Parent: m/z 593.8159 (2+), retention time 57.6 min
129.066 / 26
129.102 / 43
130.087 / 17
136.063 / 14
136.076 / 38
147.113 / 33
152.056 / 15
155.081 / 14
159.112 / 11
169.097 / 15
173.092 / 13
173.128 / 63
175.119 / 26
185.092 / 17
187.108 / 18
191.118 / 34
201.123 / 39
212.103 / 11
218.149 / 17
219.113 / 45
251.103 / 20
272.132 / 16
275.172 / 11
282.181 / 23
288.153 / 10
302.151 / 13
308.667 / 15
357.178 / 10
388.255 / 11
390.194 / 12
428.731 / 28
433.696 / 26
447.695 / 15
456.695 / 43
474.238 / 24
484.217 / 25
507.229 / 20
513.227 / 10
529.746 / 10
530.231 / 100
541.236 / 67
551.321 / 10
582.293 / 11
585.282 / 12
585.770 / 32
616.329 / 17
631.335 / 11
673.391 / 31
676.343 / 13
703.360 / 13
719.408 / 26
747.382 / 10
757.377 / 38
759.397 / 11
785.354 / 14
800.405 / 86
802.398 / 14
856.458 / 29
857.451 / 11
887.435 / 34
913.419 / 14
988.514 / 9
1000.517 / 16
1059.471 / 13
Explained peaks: 175.119 is y1 +R, 616.329 is y5, 308.667 is y5(2+), 703.360 is y6 +S, 800.405 is y7 +P, 887.435 is y8 +S, 1000.517 is y9 +L, 187.108 is b2 +VS, 169.097 is b2-18, 282.181 is b3-18, 159.112 is a2
Rank 1: VSLSPSPC(cam)LAR 99%
Modifications: carbamidomethylation on C8
Chemical formula: C50H87N15O16S
Calculated monoisotopic mass: 1185.6176 Da
Precursor mass error: -0.3 ppm
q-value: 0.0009
Taxon: Cupriavidus metallidurans
Precursor neutral mass: 1185.617 Da

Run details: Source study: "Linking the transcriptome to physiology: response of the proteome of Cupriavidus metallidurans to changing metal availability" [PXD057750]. Source species: Cupriavidus metallidurans CH34. The sample: medium: Tris-buffered mineral salt medium with sodium gluconate. Enzyme: trypsin. How were the spectra acquired? On Orbitrap Exploris 480, using HCD.